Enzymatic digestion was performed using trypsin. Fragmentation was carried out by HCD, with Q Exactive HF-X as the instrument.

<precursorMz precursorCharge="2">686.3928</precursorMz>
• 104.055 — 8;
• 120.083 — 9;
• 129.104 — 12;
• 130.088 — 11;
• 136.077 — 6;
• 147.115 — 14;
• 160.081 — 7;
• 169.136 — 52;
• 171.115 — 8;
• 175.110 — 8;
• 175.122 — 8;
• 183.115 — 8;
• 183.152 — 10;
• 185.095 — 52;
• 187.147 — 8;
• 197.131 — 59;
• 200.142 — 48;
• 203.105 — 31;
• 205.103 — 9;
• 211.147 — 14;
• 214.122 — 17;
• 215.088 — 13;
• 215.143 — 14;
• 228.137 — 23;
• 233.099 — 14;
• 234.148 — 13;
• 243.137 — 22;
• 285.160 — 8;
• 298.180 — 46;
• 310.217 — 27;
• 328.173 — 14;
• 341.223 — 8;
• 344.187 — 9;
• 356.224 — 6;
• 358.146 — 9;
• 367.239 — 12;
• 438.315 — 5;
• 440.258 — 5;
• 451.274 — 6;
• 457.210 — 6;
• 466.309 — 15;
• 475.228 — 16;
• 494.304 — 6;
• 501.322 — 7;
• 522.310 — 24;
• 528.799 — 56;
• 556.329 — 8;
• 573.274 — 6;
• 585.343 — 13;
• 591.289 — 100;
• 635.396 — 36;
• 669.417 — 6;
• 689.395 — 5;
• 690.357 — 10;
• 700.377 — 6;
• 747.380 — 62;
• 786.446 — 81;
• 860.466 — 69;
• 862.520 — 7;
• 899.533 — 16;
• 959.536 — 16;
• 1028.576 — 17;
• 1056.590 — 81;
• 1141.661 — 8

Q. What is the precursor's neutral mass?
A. 1370.771 Da, the result of (m/z minus 1.00728) times 2.

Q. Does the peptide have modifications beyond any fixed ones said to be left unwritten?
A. Nope.

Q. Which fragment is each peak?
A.
* 104.055 = immonium M
* 129.104 = y1-H2O
* 130.088 = y1-NH3
* 147.115 = y1
* 169.136 = PV-CO internal
* 171.115 = IG internal
* 175.110 = a2
* 183.152 = LP-CO internal
* 185.095 = b2-H2O
* 187.147 = TL-CO internal
* 197.131 = PV internal
* 203.105 = b2
* 211.147 = LP internal
* 215.143 = TL internal
* 234.148 = y2
* 298.180 = b3-H2O
* 310.217 = LPV internal
* 328.173 = VPM internal
* 358.146 = PME internal
* 367.239 = PVIG internal
* 466.309 = PVIGV internal
* 494.304 = b5-H2O
* 528.799 = y10^2
* 573.274 = y5-H2O
* 585.343 = y11^2
* 591.289 = y5
* 690.357 = y6
* 747.380 = y7
* 860.466 = y8
* 959.536 = y9
* 1056.590 = y10

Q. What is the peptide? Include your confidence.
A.
- TTLPVIGVPMESK (0.99)
Apparently also in the isolation window: MTIELPGTALAEK (2+), giving b2 233.099, b4 475.228, y7 689.395, y8 786.446, y9 899.533, y10 1028.576, y11 1141.661